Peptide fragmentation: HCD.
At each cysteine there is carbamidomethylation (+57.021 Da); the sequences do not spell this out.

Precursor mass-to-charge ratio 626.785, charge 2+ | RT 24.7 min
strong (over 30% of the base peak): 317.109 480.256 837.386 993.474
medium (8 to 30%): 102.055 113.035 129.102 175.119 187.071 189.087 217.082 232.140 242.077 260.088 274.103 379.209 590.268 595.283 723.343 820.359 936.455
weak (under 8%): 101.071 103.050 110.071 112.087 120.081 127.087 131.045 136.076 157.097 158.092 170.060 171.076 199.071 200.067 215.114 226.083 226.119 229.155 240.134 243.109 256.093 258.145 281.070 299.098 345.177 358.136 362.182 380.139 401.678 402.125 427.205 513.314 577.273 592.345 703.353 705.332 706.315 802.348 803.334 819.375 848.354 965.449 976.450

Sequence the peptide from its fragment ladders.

For precursor m/z 626.785 and charge 2+: neutral mass 1251.555 Da.

y ions: C-terminus first, starting mass water plus a proton (19.018):
y1 175.119: +156.101 = R
y2 232.140: +57.021 = G
y3 379.209: +147.069 = F
y4 480.256: +101.047 = T
y5 595.283: +115.027 = D
y6 723.343: +128.060 = Q
y7 837.386: +114.043 = N
y8 936.455: +99.069 = V
y9 993.474: +57.019 = G
Remaining mass between the last y ion and MH+: 259.09 = possibly C(+57.02) + V, or M + Q (order not shown)

b series, reading in from the N-terminus, initial value a proton (1.007):
b1 131.045: +130.038 = S with the terminal +43.01
b2 260.088: +129.043 = E
b3 317.109: +57.021 = G

This spectrum was matched to (carb)-SEGVNQDTFGR, which has a computed mass of 1251.548 Da.

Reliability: near certain, 99%
Peak assignments: 101.07 (imm. Q); 102.06 (imm. E); 103.05 (a1+); 112.09 (imm. R-NH3); 120.08 (imm. F); 129.10 (GV-CO internal); 131.05 (b1+); 157.10 (GV internal); 158.09 (y1-NH3+); 175.12 (y1+); 187.07 (EG internal); 189.09 (DT-CO internal); 199.07 (DT-H2O internal); 215.11 (y2-NH3+); 217.08 (DT internal); 232.14 (y2+); 242.08 (b2-H2O+); 243.11 (NQ internal); 260.09 (b2+); 299.10 (b3-H2O+); 317.11 (b3+); 358.14 (NQD internal); 362.18 (y3-NH3+); 379.21 (y3+); 480.26 (y4+); 577.27 (y5-H2O+); 595.28 (y5+); 705.33 (y6-H2O+); 706.32 (y6-NH3+); 723.34 (y6+); 819.38 (y7-H2O+); 820.36 (y7-NH3+); 837.39 (y7+); 936.46 (y8+); 976.45 (y9-NH3+); 993.47 (y9+)